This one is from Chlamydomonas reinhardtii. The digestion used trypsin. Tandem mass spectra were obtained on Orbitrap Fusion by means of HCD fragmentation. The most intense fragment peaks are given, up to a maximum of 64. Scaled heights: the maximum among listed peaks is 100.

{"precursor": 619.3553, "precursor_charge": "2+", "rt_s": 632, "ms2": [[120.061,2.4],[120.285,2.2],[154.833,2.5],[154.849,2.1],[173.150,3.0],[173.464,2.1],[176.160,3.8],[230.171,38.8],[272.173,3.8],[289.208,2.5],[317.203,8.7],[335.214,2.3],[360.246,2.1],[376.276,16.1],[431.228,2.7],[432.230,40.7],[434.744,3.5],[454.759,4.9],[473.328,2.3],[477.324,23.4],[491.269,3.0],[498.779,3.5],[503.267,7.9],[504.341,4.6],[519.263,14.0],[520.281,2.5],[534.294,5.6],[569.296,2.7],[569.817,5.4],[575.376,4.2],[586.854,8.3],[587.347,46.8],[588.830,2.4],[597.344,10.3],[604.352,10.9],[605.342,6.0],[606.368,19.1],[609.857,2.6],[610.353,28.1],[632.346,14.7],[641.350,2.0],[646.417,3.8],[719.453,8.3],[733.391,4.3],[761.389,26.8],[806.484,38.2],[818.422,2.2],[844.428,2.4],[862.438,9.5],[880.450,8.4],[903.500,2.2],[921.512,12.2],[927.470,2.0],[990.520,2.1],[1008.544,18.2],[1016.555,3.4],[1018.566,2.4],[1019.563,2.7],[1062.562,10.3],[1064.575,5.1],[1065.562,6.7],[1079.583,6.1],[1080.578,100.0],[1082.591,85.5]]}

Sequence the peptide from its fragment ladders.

At charge 2+, a precursor m/z of 619.3553 gives a neutral mass of 1236.696 Da.

y series from the C-terminal end, starting value H2O + H+ (19.018):
y1 376.276: +357.258 = K(+229.16)
y2 477.324: +101.048 = T
y3 606.368: +129.044 = E
y4 719.453: +113.085 = L/I
y5 806.484: +87.031 = S
y6 921.512: +115.028 = D
What remains between the final y ion and the whole peptide (MH+)? 316.19 = S with the terminal +229.16

Take a proton (1.007) as the start and read the b series from the N-terminus:
b1 317.203: +316.196 = S with the terminal +229.16
b2 432.230: +115.027 = D
b3 519.263: +87.033 = S
b4 632.346: +113.083 = L/I
b5 761.389: +129.043 = E
b6 862.438: +101.049 = T
MH+ minus water minus the last b ion: 357.25 = K(+229.16)

This spectrum was matched to [+229.1629]-SDSIETK[+229.1629], which has a computed mass of 1236.697 Da. Caveat: nothing in these steps tells L from I.

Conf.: 0.99
Peak labels:
- whole tag, 230.171
- a1, 289.208
- b1, 317.203
- y1, 376.276
- b2, 432.230
- y2, 477.324
- a3, 491.269
- b3, 519.263
- a4, 604.352
- y3, 606.368
- precursor-H2O++, 610.353
- b4, 632.346
- y4, 719.453
- a5, 733.391
- b5, 761.389
- y5, 806.484
- b6-H2O, 844.428
- b6, 862.438
- y6-H2O, 903.500
- y6, 921.512